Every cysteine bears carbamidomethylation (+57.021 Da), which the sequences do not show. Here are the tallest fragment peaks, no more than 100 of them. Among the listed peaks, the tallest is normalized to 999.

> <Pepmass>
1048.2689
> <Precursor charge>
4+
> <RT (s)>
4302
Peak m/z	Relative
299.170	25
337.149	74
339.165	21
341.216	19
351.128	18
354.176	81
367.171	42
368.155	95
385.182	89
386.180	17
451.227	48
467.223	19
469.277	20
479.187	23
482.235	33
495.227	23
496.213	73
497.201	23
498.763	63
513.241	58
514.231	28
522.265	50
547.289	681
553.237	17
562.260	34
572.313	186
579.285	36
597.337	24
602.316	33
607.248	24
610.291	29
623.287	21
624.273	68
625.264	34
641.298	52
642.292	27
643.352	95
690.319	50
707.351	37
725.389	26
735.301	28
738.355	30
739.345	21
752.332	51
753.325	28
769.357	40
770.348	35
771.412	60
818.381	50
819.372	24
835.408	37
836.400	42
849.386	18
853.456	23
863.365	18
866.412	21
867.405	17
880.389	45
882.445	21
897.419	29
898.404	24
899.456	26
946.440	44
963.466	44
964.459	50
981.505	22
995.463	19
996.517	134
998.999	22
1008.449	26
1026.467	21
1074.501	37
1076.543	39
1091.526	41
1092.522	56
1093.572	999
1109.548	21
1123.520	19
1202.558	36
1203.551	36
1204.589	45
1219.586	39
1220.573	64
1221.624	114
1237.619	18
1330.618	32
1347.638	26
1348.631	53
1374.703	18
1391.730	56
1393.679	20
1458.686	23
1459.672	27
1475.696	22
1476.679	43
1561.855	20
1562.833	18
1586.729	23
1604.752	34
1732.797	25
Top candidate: QPQPQQQQQQQQQQQQQQQQQGLGLQPPQQAPTQAR selected as M+1
Certainty: 45%
Could also be: QPQPQQQQQQQQQ(+0.98)QQQQQQQQGLGLQPPQQAPTQAR, probability 5%
The extra dalton could be deamidation or an isotope peak.
Assigned peaks, taking the likeliest candidate:
y5: 572.313
y6: 643.352
y7: 771.412
y8: 899.456
y9: 996.517
y9²⁺: 498.763
y10: 1093.572
y10²⁺: 547.289
y11: 1221.624
y13: 1391.730
y15: 1561.855
b3: 354.176
b4: 451.227
b5: 579.285
b6: 707.351
b7: 835.408
b8: 963.466
b9: 1091.526
b10: 1219.586
b11: 1347.638
b12: 1475.696
y8-NH3: 882.445
y10-NH3: 1076.543
y11-NH3: 1204.589
y11-H2O²⁺: 602.316
y13-NH3: 1374.703
b3-NH3: 337.149
b5-NH3: 562.260
b6-NH3: 690.319
b7-NH3: 818.381
b8-NH3: 946.440
b9-NH3: 1074.501
b10-NH3: 1202.558
b11-NH3: 1330.618
b12-NH3: 1458.686
b13-NH3: 1586.729
internal QGL: 299.170
internal GLGL: 341.216
internal QQQ: 385.182
internal QPQQ: 482.235
internal QQQQ: 513.241
internal PPQQA: 522.265
internal PQQQQ: 610.291
internal PQQQQQ: 738.355
b9 iso1: 1092.522
b11 iso1: 1348.631

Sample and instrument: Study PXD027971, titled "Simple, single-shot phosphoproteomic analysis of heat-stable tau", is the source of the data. Species in the dataset: Macaca mulatta and Rattus norvegicus. The study develops an antibody-free, single-shot LC-MS/MS method to profile phosphorylation across the whole heat-stable tau protein, first in young versus aged rat frontal cortex and then in rhesus macaque prefrontal cortex. Macaques of different ages, young (<18 years) and aged (>18 years), including an aged animal with known low tau phosphorylation, were analysed. Each sample was run as total lysate and after TiO2 phosphopeptide enrichment, using either DTT or TCEP reduction. Recorded for this sample: material: dorsolateral prefrontal cortex; time: 7 years of age; age group: young; extract: heat-stable fraction, TiO2 phosphopeptide enrichment. Protein cleavage by trypsin. For these measurements the instrument was Q Exactive.